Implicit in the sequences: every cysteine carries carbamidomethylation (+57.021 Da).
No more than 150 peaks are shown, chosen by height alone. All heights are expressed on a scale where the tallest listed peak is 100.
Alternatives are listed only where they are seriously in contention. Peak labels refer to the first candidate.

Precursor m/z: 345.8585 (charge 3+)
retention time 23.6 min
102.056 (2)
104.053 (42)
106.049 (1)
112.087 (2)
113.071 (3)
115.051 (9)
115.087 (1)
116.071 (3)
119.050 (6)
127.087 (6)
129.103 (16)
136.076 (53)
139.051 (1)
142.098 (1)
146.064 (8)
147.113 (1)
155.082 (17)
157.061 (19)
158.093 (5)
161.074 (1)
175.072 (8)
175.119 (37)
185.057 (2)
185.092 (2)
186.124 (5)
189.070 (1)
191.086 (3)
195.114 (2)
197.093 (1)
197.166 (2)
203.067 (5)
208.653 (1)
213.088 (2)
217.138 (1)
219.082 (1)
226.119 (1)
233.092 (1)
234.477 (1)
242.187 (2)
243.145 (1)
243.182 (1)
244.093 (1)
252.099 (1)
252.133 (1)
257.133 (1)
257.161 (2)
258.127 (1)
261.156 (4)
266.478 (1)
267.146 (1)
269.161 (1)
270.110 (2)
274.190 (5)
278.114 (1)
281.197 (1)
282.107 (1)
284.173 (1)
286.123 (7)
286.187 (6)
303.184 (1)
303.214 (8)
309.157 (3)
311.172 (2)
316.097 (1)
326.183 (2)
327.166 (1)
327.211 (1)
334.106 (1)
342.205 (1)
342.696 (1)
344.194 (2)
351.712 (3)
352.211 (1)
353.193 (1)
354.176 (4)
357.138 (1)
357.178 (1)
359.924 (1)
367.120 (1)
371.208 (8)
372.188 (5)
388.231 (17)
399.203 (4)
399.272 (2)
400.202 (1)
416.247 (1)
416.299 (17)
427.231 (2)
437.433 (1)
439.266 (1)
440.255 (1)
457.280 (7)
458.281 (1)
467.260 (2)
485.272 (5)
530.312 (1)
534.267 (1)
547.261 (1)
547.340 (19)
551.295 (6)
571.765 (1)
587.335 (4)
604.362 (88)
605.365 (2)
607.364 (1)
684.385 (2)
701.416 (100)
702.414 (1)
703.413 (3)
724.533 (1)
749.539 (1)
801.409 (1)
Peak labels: E immonium = 102.056 | R-NH3 immonium = 112.087 | b3-H2O²⁺ = 113.071 | Y immonium = 136.076 | y1-NH3 = 158.093 | y1 = 175.119 | b2 = 186.124 | b3-NH3 = 226.119 | b3 = 243.145 | int(GGE) = 244.093 | y2-NH3 = 257.161 | y2 = 274.190 | a4 = 344.194 | b4-H2O = 354.176 | int(GGEL) = 357.178 | y3-NH3 = 371.208 | b4 = 372.188 | y3 = 388.231 | a5 = 457.280 | a5 13C = 458.281 | b5-H2O = 467.260 | b5 = 485.272 | y4-NH3 = 534.267 | y4 = 551.295
Possible identities:
  KGGELYNVR [firm, 99%]
Modified residues: none; Calculated mass: 1034.5509 Da; Precursor mass error: +2.7 ppm; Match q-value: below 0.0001; From protein: Elongation factor G (fusA, A0A0B7GY56); Residues: 335-343; Measured neutral mass: 1034.554 Da; Order not fixed by the main ion series: K1-G2
Probably mixed in: MSDPGMIKR/3 at m/z 345.51, with b2 = 219.082 | y2 = 303.214 | b3 = 334.106 | y3 = 416.299 | y4 = 547.340 | y5 = 604.362 | y6 = 701.416

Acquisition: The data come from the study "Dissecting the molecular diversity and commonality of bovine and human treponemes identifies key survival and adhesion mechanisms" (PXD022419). Conditions of this sample: material: cell pellet. Digestion was done with trypsin. Measurements were performed with Q Exactive as the instrument.